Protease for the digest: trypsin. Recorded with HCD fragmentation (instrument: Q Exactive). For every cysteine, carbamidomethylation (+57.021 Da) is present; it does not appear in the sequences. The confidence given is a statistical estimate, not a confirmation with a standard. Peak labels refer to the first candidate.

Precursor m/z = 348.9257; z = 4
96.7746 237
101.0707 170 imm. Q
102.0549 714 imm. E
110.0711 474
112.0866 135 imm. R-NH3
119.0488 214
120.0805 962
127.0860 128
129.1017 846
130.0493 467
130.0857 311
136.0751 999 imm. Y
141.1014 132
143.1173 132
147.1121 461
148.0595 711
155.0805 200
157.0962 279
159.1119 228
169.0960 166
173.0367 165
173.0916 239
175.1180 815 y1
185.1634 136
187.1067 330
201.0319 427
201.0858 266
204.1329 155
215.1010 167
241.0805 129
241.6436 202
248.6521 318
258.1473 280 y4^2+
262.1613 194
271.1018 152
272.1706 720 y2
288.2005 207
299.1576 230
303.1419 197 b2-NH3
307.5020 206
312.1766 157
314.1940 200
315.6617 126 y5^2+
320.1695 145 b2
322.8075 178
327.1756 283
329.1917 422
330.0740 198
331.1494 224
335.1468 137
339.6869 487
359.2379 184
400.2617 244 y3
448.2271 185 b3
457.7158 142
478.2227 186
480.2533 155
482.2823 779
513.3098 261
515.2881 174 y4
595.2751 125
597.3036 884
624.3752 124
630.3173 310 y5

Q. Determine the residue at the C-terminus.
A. Residue: arginine (R).

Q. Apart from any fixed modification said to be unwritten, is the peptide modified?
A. Modifications to report: none.

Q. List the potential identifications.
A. YRQESVDDKPR
Certainty: 99%